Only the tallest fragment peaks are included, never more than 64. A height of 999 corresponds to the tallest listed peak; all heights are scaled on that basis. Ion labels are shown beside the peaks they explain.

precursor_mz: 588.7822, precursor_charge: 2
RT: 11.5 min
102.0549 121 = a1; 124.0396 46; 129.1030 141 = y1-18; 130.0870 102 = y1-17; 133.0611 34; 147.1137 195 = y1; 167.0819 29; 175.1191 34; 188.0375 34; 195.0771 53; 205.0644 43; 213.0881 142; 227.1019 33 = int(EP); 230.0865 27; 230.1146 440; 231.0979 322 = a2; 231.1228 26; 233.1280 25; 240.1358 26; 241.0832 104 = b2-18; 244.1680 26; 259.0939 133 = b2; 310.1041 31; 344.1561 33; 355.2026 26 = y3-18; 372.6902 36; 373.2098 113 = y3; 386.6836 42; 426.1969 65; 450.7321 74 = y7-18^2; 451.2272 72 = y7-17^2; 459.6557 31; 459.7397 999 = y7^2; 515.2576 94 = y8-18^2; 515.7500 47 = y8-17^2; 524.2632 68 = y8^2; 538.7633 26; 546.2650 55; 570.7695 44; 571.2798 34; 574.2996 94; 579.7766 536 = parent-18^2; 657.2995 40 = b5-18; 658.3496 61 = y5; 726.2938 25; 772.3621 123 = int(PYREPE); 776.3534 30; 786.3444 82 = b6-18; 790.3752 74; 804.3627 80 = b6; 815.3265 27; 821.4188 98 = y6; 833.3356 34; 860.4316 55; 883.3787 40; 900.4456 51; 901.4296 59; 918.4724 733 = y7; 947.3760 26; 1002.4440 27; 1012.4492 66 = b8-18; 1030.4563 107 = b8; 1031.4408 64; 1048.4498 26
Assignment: EEPYREPEK
Confidence: 0.99
Not ruled out: none
PTMs: none | Chemical formula: C51H77N13O19 | Calculated monoisotopic mass: 1175.5459 Da | Error: +3.4 ppm | Matched intensity: 69% | Cleavages seen: 6 of 8 | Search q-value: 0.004 | Protein match: Uncharacterized 2Fe-2 and 4Fe-4S clusters-containing protein, contains DUF4445 domain (SAMN02745219_02136, A0A1M6HWW1) | Cleavage: one end was not made by the enzyme | Residues whose order the peaks leave open: R5-E6, P7-E8

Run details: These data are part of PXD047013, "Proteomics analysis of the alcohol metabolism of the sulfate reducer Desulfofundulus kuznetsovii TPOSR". The sample derives from Desulfofundulus sp. TPOSR. Experimental condition: strain: TPOSR (DSM 110707); genome: GCF_011393055.1; material: cells; treatment: methanol (20 mM) as electron donor; time: mid-exponential phase. Peptides were produced with trypsin as the protease. Peptides were fragmented with HCD and the spectra were recorded on Orbitrap Exploris 480.